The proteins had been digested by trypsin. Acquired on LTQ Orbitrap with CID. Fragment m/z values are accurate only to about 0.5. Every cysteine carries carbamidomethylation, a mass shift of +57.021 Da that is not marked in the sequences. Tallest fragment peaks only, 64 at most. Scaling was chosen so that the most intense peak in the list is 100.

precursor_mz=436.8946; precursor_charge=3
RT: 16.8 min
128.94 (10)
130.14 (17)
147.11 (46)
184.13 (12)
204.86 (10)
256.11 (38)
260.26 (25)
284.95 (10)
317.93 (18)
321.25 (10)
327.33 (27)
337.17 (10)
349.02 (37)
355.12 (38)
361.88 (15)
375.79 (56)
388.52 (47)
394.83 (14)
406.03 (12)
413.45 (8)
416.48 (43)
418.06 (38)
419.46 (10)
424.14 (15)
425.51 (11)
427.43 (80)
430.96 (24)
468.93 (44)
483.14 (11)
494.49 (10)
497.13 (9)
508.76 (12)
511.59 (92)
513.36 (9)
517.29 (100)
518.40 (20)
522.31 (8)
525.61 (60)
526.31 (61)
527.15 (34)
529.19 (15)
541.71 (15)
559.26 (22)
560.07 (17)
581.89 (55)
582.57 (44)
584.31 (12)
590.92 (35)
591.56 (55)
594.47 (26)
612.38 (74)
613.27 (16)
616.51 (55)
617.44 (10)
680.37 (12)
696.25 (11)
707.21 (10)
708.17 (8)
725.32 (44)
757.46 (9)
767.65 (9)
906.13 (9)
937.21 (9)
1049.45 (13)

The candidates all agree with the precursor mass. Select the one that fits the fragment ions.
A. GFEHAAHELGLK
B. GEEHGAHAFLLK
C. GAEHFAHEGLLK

The answer is GAEHFAHEGLLK, option C. In terms of matched b and y ions, the counts are 15 for A, 10 for B and 17 for C.

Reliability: 0.99
Explained peaks: {"128.94": "b2", "147.11": "y1", "260.26": "y2", "349.02": "y6^2+", "375.79": "b7^2+", "413.45": "y4-NH3", "418.06": "y11^3+", "468.93": "b9^2+", "525.61": "b10^2+", "526.31": "y9^2+", "559.26": "y5", "581.89": "b11^2+", "590.92": "y10^2+", "696.25": "y6", "1049.45": "b10"}